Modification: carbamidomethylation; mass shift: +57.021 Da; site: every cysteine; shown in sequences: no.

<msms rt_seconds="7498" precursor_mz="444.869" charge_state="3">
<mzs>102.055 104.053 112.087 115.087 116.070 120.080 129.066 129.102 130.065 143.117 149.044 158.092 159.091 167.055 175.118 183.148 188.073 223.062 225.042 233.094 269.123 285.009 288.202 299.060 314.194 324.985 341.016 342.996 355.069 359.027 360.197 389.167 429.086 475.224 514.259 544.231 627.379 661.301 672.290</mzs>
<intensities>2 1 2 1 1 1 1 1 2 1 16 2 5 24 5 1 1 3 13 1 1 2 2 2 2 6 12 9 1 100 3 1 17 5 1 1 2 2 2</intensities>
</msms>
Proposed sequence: EREEQWDANR
Probability correct: 0.90
Formula: C54H81N19O21 | Monoisotopic mass: 1331.5854 Da | Share of listed intensity explained: 12% | Cleavages seen: 5 of 9 | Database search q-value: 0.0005 | Order taken from the database: E1-E4, A8-N9
Matched peaks:
102.06: a1
112.09: Imm-R-17
158.09: y1-17
159.09: Imm-W
175.12: y1
269.12: b2-17
360.20: y3
475.22: y4
544.23: b4
661.30: y5
672.29: b5

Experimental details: The specimen is from Brugia malayi. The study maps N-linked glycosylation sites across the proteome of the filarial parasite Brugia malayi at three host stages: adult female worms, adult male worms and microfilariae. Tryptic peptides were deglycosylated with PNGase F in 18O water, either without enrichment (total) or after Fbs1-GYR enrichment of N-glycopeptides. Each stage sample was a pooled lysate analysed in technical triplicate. Experimental condition: material: whole worms; time: adult male; treatment: PNGase F deglycosylation in 18O water; extract: total tryptic peptides (no enrichment). Digest: trypsin. MS/MS acquired on Q Exactive.